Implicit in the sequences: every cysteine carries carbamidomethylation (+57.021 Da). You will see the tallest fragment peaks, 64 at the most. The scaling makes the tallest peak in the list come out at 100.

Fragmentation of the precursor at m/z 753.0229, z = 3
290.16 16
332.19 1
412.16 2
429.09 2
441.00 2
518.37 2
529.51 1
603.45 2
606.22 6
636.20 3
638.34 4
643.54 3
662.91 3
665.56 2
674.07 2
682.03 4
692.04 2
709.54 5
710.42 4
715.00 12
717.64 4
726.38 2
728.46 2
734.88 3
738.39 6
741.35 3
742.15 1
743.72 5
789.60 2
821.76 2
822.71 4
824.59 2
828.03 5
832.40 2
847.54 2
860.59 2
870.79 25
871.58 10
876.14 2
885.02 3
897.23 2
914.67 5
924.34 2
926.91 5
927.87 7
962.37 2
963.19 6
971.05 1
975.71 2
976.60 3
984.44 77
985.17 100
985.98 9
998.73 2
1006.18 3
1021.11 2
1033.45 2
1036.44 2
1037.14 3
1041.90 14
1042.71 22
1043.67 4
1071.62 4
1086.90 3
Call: not identified
Measured neutral mass: 2256.047 Da

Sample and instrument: The analysed material came from Serendipita vermifera MAFF 305830. Recorded for this sample: method: 2D LC-MS/MS, LTQ Orbitrap. Digestion: trypsin. The fragment scans are low resolution (about ±0.5 m/z).